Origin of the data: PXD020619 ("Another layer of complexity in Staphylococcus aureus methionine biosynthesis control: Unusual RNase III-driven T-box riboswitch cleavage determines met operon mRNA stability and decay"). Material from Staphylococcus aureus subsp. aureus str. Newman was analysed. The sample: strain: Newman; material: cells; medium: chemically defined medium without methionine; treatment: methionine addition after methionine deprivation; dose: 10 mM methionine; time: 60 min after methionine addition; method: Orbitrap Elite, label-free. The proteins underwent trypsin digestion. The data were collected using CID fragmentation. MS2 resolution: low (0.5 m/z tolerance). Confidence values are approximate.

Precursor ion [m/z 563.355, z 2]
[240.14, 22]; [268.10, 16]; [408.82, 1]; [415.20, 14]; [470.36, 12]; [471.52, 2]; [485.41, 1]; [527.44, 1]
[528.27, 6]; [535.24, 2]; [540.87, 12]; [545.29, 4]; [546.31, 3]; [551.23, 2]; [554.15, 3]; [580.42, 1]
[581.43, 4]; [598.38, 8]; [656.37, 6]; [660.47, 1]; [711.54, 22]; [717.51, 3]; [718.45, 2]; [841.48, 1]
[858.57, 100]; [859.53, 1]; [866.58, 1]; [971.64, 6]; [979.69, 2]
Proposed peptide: (cam)-PLFLQPILK
Match probability: 80%
Neutral mass: 1124.695 Da
Annotated peaks: 470.36 [y4] | 598.38 [y5] | 711.54 [y6] | 858.57 [y7] | 971.64 [y8] | 268.10 [b2] | 415.20 [b3] | 528.27 [b4] | 656.37 [b5] | 581.43 [y5-NH3] | 240.14 [a2] | 471.52 [y4 13C] | 859.53 [y7 13C]